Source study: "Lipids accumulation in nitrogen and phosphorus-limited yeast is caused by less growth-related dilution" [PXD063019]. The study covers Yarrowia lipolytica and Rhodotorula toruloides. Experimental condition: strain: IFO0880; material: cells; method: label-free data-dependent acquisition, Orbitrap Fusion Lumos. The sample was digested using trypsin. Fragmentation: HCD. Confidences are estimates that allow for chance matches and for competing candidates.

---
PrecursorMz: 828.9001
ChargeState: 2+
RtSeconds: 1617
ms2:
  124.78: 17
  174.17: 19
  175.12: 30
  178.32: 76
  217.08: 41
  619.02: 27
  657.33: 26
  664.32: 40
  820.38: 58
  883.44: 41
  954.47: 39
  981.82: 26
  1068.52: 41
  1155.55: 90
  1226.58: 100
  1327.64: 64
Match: TDLTASNAQNSELHR, 0.99
Theoretical neutral mass: 1655.7863 Da
Precursor error: -0.4 ppm
Bonds covered: 8 of 14
Observed mass: 1655.786 Da
Stretches of unproven order: T1-D2, Q9-H14
Assigned peaks: y1 175.12, b2 217.08, y12++ 664.32, p-NH3++ 820.38, y7 883.44, y8 954.47, y9 1068.52, y10 1155.55, y11 1226.58, y12 1327.64